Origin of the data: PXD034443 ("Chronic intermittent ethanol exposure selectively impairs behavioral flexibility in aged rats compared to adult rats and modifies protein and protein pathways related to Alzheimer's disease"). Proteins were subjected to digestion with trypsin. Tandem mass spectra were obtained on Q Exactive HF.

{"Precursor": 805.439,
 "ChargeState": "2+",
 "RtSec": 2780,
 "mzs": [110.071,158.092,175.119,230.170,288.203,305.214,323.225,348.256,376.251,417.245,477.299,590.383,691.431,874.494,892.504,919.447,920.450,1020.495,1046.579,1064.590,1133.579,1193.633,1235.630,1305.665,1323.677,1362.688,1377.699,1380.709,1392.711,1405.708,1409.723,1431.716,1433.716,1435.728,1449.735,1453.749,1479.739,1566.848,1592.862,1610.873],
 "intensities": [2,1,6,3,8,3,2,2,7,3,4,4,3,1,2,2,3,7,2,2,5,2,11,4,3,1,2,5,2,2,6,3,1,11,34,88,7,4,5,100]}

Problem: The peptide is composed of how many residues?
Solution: 13 residues long.

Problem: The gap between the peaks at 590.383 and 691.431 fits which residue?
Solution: Between the peaks lies a gap of 101.048, matching threonine (T), for which the residue mass is 101.048.

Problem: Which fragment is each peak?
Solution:
y1-NH3: 158.09
y1: 175.12
y2: 288.20
cleaved tag: 305.21
a1: 348.26
b1: 376.25
y3: 417.25
b2: 477.30
b3: 590.38
b4: 691.43
b7-H2O: 874.49
b7: 892.50
y9: 919.45
y10: 1020.50
b9-H2O: 1046.58
b9: 1064.59
y11: 1133.58
b10: 1193.63

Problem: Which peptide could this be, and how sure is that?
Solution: (tmtpro)-ATLTGGSATEELR, 0.99